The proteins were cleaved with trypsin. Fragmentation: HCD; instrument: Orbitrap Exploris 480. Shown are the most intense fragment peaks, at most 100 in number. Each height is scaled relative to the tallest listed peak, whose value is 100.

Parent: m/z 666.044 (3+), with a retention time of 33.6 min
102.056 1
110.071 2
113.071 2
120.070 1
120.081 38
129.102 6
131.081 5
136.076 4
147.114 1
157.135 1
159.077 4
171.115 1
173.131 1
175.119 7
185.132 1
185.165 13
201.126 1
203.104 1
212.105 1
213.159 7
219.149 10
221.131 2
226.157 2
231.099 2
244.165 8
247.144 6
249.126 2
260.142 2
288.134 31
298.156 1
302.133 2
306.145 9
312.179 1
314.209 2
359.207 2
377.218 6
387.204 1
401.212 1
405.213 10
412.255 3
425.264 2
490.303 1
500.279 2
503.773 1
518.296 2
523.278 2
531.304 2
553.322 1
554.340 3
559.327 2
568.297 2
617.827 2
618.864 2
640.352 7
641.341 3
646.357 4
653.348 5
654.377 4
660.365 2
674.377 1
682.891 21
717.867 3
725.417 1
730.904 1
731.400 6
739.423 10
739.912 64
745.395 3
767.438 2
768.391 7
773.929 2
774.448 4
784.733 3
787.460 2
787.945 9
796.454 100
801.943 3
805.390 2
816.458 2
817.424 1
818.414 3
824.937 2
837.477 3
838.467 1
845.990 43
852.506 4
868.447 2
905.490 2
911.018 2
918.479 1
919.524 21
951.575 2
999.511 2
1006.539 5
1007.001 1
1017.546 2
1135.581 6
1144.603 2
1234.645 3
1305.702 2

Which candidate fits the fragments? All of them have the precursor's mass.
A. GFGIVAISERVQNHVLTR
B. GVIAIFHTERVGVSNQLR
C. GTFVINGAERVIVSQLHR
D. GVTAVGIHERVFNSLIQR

(C)
b and y ions with a match: 2 for A, 1 for B, 22 for C and 1 for D.

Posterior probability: 99%
Peaks accounted for: 102.056 -> immonium E; 110.071 -> immonium H; 120.081 -> immonium F; 131.081 -> a2; 159.077 -> b2; 175.119 -> y1; 185.165 -> int VI-CO; 213.159 -> int VI; 219.149 -> int FV-CO; 221.131 -> int TF-CO; 247.144 -> int FV; 249.126 -> int TF; 288.134 -> b3-H2O; 306.145 -> b3; 312.179 -> y2; 377.218 -> a4; 387.204 -> b4-H2O; 405.213 -> b4; 425.264 -> y3; 490.303 -> a5; 518.296 -> b5; 523.278 -> b10(2+); 553.322 -> y4; 554.340 -> y9(2+); 618.864 -> y10(2+); 640.352 -> y5; 654.377 -> y11(2+); 660.365 -> precursor-NH3(3+); 674.377 -> y12-NH3(2+); 682.891 -> y12(2+); 730.904 -> y13-H2O(2+); 731.400 -> y13-NH3(2+); 739.423 -> y6; 739.912 -> y13(2+); 787.945 -> y14-NH3(2+); 796.454 -> y14(2+); 837.477 -> y15-NH3(2+); 845.990 -> y15(2+); 852.506 -> y7; 911.018 -> y16-NH3(2+); 919.524 -> y16(2+); 951.575 -> y8; 1144.603 -> b11